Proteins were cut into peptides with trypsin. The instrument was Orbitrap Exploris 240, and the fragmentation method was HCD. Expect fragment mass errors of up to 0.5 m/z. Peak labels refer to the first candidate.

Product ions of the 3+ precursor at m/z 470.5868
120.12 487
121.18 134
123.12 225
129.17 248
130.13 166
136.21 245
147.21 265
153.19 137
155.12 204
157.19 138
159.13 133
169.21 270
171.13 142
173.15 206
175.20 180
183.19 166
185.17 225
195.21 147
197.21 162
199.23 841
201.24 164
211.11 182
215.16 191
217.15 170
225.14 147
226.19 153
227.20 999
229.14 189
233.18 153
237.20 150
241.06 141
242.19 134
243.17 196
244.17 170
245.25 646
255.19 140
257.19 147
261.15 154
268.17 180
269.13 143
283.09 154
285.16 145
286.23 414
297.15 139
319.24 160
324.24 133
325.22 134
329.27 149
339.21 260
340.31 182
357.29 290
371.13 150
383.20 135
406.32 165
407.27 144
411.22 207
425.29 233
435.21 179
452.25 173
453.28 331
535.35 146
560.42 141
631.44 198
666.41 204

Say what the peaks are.
147.21 y1; 319.24 y3; 406.32 y4; 535.35 y5; 666.41 y6; 243.17 b3; 560.42 b6; 631.44 b7; 120.12 Imm-F

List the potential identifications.
KGGLFGALMESTAK (prob. 0.99)

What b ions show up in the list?
b3, b6 and b7.